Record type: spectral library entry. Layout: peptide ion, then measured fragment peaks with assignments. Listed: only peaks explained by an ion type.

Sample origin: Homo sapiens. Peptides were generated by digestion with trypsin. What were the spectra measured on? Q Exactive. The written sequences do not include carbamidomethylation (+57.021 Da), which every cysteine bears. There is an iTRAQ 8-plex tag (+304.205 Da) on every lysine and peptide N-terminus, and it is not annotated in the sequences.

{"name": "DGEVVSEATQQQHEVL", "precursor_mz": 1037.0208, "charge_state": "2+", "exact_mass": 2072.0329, "mzs": [101.071, 110.072, 305.208, 348.166, 358.171, 366.177, 392.242, 420.235, 477.265, 497.273, 578.305, 606.298, 677.373, 705.368, 776.438, 804.434, 857.410, 873.450, 891.467, 913.427, 921.948, 1002.500, 1020.515, 1091.542, 1174.575, 1192.593, 1320.647, 1448.703, 1576.756], "intensities": [12, 100, 22, 14, 4, 13, 5, 76, 5, 16, 9, 59, 14, 55, 5, 46, 5, 5, 16, 5, 21, 4, 21, 20, 9, 9, 11, 13, 11], "ann": ["immonium Q", "immonium H", "cleaved tag", "internal HEV-H2O", "internal TQQ", "internal HEV", "a1", "b1", "b2", "y4", "a3", "b3", "a4", "b4", "a5", "b5", "b13++", "b6-H2O", "b6", "b14-NH3++", "b14++", "b7-H2O", "b7", "b8", "b9-H2O", "b9", "b10", "b11", "b12"]}
Confidence in the match: secure

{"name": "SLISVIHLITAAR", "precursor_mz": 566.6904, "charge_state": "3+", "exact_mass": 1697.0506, "mzs": [110.072, 112.087, 158.092, 159.103, 173.129, 175.119, 183.113, 199.181, 201.124, 223.156, 227.176, 229.129, 244.130, 251.150, 305.210, 317.194, 391.239, 392.242, 401.217, 418.240, 477.332, 487.316, 505.327, 527.831, 531.323, 590.420, 618.410, 644.410, 677.449, 687.431, 705.443, 776.512, 781.468, 786.503, 804.509, 894.553, 917.595, 993.604, 1080.652], "intensities": [100, 2, 9, 4, 3, 22, 2, 3, 3, 14, 2, 7, 2, 23, 12, 4, 14, 20, 2, 16, 6, 9, 30, 6, 45, 2, 21, 50, 2, 34, 32, 5, 31, 18, 17, 10, 18, 2, 6], "ann": ["immonium H", "immonium R-NH3", "y1-NH3", "y3++", "internal IS-CO", "y1", "internal IS-H2O", "internal LI-CO", "internal IS", "internal IH-CO", "internal LI", "y2-NH3", "internal TAA", "internal IH", "cleaved tag", "y3", "y7++", "b1", "y4-NH3", "y4", "a2", "b2-H2O", "b2", "b7++", "y5", "a3", "b3", "y6", "a4", "b4-H2O", "b4", "a5", "y7", "b5-H2O", "b5", "y8", "b6", "y9", "y10"]}
Confidence in the match: secure

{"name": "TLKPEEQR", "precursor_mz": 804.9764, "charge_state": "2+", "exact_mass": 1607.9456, "mzs": [112.087, 158.093, 175.119, 286.151, 303.177, 356.147, 406.257, 414.211, 432.220, 491.347, 501.332, 519.340, 602.354, 640.303, 641.286, 658.315, 795.973, 951.641, 1090.612, 1203.700, 1434.851], "intensities": [5, 8, 64, 11, 82, 5, 22, 5, 20, 4, 15, 22, 9, 4, 20, 100, 22, 22, 24, 33, 3], "ann": ["immonium R-NH3", "y1-NH3", "y1", "y2-NH3", "y2", "internal PEE", "b1", "y3-H2O", "y3", "a2", "b2-H2O", "b2", "y7++", "y5-H2O", "y5-NH3", "y5", "prec-H2O++", "b3", "y6", "y7", "b7"]}
Confidence in the match: secure

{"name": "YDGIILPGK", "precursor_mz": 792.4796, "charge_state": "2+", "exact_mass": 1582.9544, "mzs": [136.076, 286.138, 305.210, 440.277, 451.315, 468.272, 508.337, 583.300, 605.390, 640.321, 718.473, 725.409, 753.405, 831.563, 838.495, 866.490, 979.575, 1001.666], "intensities": [12, 6, 31, 13, 52, 29, 14, 56, 100, 46, 19, 31, 60, 6, 5, 46, 26, 7], "ann": ["immonium Y", "internal DGI", "cleaved tag", "a1", "y1", "b1", "y2", "b2", "y3", "b3", "y4", "a4", "b4", "y5", "a5", "b5", "b6", "y7"]}
Confidence in the match: secure

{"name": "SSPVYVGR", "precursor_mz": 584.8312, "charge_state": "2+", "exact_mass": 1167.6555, "mzs": [112.087, 136.076, 158.092, 175.119, 215.114, 232.140, 314.184, 331.209, 360.192, 392.241, 447.223, 461.262, 477.243, 479.274, 494.272, 575.829, 576.326, 593.342, 647.402, 675.393, 690.393, 777.424, 810.462, 838.454], "intensities": [22, 71, 47, 100, 35, 25, 11, 21, 33, 38, 10, 29, 13, 36, 29, 14, 17, 12, 15, 54, 73, 49, 13, 24], "ann": ["immonium R-NH3", "immonium Y", "y1-NH3", "y1", "y2-NH3", "y2", "y3-NH3", "y3", "internal PVY", "b1", "internal SPVY", "b2-H2O", "y4-NH3", "b2", "y4", "prec-H2O++", "b3", "y5", "a4", "b4", "y6", "y7", "a5", "b5"]}
Confidence in the match: secure

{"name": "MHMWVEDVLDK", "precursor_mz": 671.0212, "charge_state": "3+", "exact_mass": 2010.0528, "mzs": [102.055, 104.053, 110.072, 159.092, 201.124, 229.117, 245.076, 258.160, 286.155, 287.158, 290.131, 305.209, 318.127, 344.144, 352.678, 408.256, 436.250, 445.718, 451.315, 495.252, 530.224, 545.315, 559.773, 566.342, 573.309, 617.286, 676.354, 679.426, 704.349, 778.494, 890.428, 893.528, 1022.561], "intensities": [10, 27, 100, 90, 8, 14, 8, 16, 8, 79, 9, 31, 11, 11, 42, 9, 75, 40, 86, 26, 5, 23, 10, 37, 77, 43, 14, 29, 51, 7, 9, 6, 6], "ann": ["immonium E", "immonium M", "immonium H", "immonium W", "internal VE-CO", "internal VE", "internal ED", "internal WV-CO", "internal WV", "b2++", "internal MW-CO", "cleaved tag", "internal MW", "internal VED", "b3++", "a1", "b1", "b4++", "y1", "b5++", "internal WVED", "a2", "b6++", "y2", "b2", "b7++", "a3", "y3", "b3", "y4", "b4", "y5", "y6"]}
Confidence in the match: secure